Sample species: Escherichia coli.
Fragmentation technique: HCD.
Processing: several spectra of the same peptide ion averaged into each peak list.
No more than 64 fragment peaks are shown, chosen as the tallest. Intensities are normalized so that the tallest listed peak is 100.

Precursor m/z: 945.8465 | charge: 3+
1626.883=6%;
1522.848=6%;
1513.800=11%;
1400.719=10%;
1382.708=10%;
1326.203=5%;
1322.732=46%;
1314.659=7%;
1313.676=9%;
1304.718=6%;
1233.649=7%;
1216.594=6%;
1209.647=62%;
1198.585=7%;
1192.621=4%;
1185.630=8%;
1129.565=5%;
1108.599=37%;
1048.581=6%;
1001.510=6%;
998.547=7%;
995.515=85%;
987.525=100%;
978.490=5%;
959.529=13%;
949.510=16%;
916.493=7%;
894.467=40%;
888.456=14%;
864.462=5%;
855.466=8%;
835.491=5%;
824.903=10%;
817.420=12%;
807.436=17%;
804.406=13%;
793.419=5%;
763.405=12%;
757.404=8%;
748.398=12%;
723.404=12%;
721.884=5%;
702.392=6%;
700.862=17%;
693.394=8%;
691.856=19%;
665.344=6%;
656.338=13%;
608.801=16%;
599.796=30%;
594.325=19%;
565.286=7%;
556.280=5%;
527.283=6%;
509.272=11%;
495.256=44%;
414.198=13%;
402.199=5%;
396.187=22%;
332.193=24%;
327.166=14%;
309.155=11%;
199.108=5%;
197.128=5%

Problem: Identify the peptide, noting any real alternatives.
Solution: ALPTYRN(+0.98)AVPTQSILTITSNVVYGQK
Match confidence: 0.99

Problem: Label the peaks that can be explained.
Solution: 332.193 y3 | 495.256 y4 | 594.325 y5 | 693.394 y6 | 807.436 y7 | 894.467 y8 | 995.515 y9 | 1108.599 y10 | 1209.647 y11 | 1322.732 y12 | 1522.848 y14 | 1326.203 y24 2+ | 702.392 b6 | 817.420 b7 | 888.456 b8 | 987.525 b9 | 1185.630 b11 | 1313.676 b12 | 1400.719 b13 | 700.862 b13 2+ | 1513.800 b14 | 757.404 b14 2+ | 1626.883 b15 | 864.462 b16 2+ | 978.490 y9-NH3 | 1192.621 y11-NH3 | 1304.718 y12-H2O | 916.493 y17-NH3 2+ | 691.856 b13-H2O 2+ | 748.398 b14-H2O 2+ | 855.466 b16-H2O 2+ | 959.529 a9 | 197.128 internal-VP | 199.108 internal-PT | 309.155 internal-PTQ-H2O | 327.166 internal-PTQ | 402.199 internal-TSNV | 414.198 internal-PTQS | 527.283 internal-PTQSI | 1314.659 b12 13C

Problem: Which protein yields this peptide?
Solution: PFL-like enzyme TdcE (tdcE, P42632), residues 595 to 620.

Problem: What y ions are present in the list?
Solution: y3, y4, y5, y6, y7, y8, y9, y10, y11, y12, y14 and y24.